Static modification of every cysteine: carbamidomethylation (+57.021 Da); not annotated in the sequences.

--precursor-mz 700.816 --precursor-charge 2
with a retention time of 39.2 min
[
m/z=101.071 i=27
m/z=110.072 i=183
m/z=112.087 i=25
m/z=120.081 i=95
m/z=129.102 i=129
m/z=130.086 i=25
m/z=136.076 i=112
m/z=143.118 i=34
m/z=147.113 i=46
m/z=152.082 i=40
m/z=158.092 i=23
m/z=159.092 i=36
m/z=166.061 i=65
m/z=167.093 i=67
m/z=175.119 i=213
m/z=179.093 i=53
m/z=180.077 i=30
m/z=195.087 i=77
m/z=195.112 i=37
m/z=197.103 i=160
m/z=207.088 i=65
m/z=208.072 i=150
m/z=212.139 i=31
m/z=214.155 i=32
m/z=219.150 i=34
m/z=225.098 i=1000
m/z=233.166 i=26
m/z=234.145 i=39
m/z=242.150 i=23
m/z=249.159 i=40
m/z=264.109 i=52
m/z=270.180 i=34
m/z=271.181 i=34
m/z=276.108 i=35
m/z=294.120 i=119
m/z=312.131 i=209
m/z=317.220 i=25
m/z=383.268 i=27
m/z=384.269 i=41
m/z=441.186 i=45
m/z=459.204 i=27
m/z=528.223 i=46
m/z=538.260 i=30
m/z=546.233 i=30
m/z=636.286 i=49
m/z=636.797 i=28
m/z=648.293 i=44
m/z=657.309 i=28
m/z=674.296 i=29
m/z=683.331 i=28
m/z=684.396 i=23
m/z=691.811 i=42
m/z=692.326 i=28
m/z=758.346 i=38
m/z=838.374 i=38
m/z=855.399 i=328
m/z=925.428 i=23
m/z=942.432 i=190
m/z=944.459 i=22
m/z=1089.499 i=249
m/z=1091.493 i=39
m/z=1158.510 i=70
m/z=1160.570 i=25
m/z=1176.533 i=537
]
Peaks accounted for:
* 175.119 = y1 +R
* 538.260 = y4 +SFE
* 758.346 = y6 +GY
* 855.399 = y7 +P
* 942.432 = y8 +S
* 1089.499 = y9 +F
* 1176.533 = y10 +S
* 225.098 = b2 +SH
* 312.131 = b3 +S
* 459.204 = b4 +F
* 546.233 = b5 +S
* 158.092 = y1-17
* 838.374 = y7-17
* 648.293 = y11-18^2
* 207.088 = b2-18
* 294.120 = b3-18
* 441.186 = b4-18
* 528.223 = b5-18
* 197.103 = a2
* 691.811 = precursor-18^2
* 110.072 = immonium H
* 112.087 = immonium R-17
* 120.081 = immonium F
* 136.076 = immonium Y
Assignment: SHSFSPGYSFER
Match probability: 99%
Next best: none
Bonds covered: 7 of 11; From protein: UDP-glucuronosyltransferase 2B10 (UGT2B10, P36537); Position in protein: 170-181; Species: Homo sapiens; Measured neutral mass: 1399.617 Da

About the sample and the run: The sample analysed here came from Homo sapiens. Sample conditions: material: liver tissue; method: LC-MS/MS, Q Exactive HF. Fragmentation technique: HCD.